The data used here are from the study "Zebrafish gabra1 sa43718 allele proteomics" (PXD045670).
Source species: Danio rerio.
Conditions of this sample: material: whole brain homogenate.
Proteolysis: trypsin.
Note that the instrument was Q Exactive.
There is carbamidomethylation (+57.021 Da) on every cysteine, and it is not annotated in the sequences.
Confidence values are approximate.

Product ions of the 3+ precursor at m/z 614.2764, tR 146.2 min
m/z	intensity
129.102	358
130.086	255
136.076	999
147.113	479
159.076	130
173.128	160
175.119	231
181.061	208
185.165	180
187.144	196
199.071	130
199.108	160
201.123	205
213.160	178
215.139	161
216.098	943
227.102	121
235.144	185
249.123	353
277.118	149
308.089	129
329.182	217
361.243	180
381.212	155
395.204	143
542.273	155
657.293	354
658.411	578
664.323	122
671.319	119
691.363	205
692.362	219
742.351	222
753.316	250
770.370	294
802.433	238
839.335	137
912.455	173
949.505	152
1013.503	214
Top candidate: FEM[+15.9949]EGFNSLLGSHNDK
Certainty: 0.90
Error: -1.3 ppm
Explained intensity: 25%
Cleavages seen: 4 of 15
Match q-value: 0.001
Precursor neutral mass: 1839.807 Da
Peak identities:
147.113 y1+
129.102 y1-H2O+
657.293 y6+
249.123 a2+
770.370 y7+
130.086 y1-NH3+
277.118 b2+
395.204 internal-LGSH
839.335 b15-NH3++